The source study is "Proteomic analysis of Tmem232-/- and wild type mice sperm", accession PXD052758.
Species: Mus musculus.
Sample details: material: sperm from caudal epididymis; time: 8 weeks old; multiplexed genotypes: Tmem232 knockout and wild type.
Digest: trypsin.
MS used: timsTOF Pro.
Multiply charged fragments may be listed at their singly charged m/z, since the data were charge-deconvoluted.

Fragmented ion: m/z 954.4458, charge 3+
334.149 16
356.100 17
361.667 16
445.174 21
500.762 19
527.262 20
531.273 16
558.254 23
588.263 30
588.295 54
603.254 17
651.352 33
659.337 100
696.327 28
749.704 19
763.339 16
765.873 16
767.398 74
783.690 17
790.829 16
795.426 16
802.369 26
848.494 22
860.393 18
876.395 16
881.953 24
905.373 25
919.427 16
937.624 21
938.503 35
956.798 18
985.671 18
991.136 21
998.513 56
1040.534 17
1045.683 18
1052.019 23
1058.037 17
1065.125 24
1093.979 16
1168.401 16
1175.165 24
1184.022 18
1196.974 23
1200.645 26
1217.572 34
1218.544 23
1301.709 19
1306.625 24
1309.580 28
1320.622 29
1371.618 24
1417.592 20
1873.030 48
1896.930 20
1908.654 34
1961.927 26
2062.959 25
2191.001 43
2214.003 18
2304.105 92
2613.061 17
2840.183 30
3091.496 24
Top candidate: [Gln->pyro-Glu]-QFEGLSDDKLGFGLEDEPLEAPTKEN
Match probability: 0.90
Precursor mass error: -4.7 ppm; Bonds covered: 7 of 25; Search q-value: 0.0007
Labelled peaks: 659.337 (y6); 2304.105 (y21); 998.513 (y9); 588.295 (y5); 1320.622 (b12); 1371.618 (y12); 558.254 (b5); 445.174 (b4)